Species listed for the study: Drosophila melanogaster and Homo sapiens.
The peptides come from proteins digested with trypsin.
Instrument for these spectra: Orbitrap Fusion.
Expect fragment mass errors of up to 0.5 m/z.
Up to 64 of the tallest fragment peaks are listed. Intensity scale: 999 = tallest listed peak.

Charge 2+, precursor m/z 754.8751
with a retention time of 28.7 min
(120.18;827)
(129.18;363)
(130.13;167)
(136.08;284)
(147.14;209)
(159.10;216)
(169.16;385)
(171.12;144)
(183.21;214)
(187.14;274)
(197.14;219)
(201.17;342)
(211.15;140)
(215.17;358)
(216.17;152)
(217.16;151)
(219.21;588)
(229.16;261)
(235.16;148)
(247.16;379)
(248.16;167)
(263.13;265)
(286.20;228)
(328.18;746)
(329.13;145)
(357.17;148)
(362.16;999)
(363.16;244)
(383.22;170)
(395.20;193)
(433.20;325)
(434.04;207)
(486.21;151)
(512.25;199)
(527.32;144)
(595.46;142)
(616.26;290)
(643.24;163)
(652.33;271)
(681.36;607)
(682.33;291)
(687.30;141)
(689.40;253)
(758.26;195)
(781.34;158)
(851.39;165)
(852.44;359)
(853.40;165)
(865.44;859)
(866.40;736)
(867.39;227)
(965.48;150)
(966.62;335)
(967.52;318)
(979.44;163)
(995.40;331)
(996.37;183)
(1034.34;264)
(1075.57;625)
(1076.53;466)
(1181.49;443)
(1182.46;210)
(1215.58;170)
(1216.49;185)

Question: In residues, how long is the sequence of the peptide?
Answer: The peptide is 13 residues long.

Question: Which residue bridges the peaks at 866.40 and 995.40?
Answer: Observed 129.00, residue mass 129.04, matched to glutamate (E).

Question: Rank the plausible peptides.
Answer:
  MPVWEITGAEFTK (high)

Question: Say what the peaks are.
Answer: 120.18 (Imm-F), 147.14 (y1), 159.10 (Imm-W), 201.17 (a2), 229.16 (b2), 328.18 (b3), 395.20 (y3), 486.21 (a4), 643.24 (b5), 652.33 (y6), 689.40 (y12++), 866.40 (y8), 867.39 (y8 isotope), 995.40 (y9), 996.37 (y9 isotope), 1181.49 (y10), 1182.46 (y10 isotope)

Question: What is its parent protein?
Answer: DNA ligase (DNAlig3, Q9VG84, Drosophila melanogaster), residues 553 to 565.

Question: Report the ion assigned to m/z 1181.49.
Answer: The ion y10 accounts for m/z 1181.49: the last 10 residues (WEITGAEFTK), charge 1+.

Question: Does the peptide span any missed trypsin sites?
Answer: Missed sites: 0.

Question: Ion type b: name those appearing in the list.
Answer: b2, b3 and b5.